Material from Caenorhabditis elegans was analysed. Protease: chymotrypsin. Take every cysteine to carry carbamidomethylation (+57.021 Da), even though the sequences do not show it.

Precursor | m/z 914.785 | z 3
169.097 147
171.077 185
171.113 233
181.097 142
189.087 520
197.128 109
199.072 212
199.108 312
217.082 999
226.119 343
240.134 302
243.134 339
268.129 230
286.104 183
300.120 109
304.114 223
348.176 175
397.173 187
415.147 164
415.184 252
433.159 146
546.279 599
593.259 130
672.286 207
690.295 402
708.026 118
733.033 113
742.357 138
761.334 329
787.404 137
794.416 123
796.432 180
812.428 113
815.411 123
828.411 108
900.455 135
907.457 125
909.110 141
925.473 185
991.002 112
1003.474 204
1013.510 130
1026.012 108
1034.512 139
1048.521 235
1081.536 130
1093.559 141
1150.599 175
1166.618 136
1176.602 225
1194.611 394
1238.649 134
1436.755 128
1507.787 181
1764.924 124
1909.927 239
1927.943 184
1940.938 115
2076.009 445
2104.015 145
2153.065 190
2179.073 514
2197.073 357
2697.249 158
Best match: SESEKEANKPLGDREKEPATPTSEL
How sure: 90%
Close rivals: none close
Modified residues: none; Elemental formula: C114H188N32O46; Monoisotopic mass: 2741.3355 Da; Matched intensity: 54%; Cleavages seen: 10 of 24; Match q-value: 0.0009; From protein: Small-subunit processome Utp12 domain-containing protein (CELE_T10B5.3, O76407); Location: 46-70; Observed mass: 2741.333 Da; Order not shown by the fragments: S1-E2, K5-E6, N8-K9, P10-E17, P18-A19, P21-T22, S23-L25
Fragment assignments:
169.097 147 int. PA
171.077 185 ?
171.113 233 int. LG
181.097 142 int. TP-H2O
189.087 520 a2
197.128 109 ?
199.072 212 b2-H2O
199.108 312 int. TP
217.082 999 b2
226.119 343 ?
240.134 302 ?
243.134 339 y2-H2O
268.129 230 ?
286.104 183 b3-H2O
300.120 109 ?
304.114 223 b3
348.176 175 y3
397.173 187 ?
415.147 164 b4-H2O
415.184 252 int. PTSE
433.159 146 b4
546.279 599 y5
593.259 130 ?
672.286 207 b6-H2O
690.295 402 b6
708.026 118 ?
733.033 113 ?
742.357 138 ?
761.334 329 b7
787.404 137 ?
794.416 123 ?
796.432 180 ?
812.428 113 ?
815.411 123 y8
828.411 108 ?
900.455 135 ?
907.457 125 ?
909.110 141 prec-NH3^3
925.473 185 ?
991.002 112 ?
1003.474 204 b9
1013.510 130 ?
1026.012 108 ?
1034.512 139 ?
1048.521 235 b19^2
1081.536 130 ?
1093.559 141 ?
1150.599 175 ?
1166.618 136 ?
1176.602 225 ?
1194.611 394 ?
1238.649 134 ?
1436.755 128 ?
1507.787 181 ?
1764.924 124 ?
1909.927 239 b17-H2O
1927.943 184 b17
1940.938 115 ?
2076.009 445 ?
2104.015 145 ?
2153.065 190 ?
2179.073 514 b20-H2O
2197.073 357 b20
2697.249 158 ?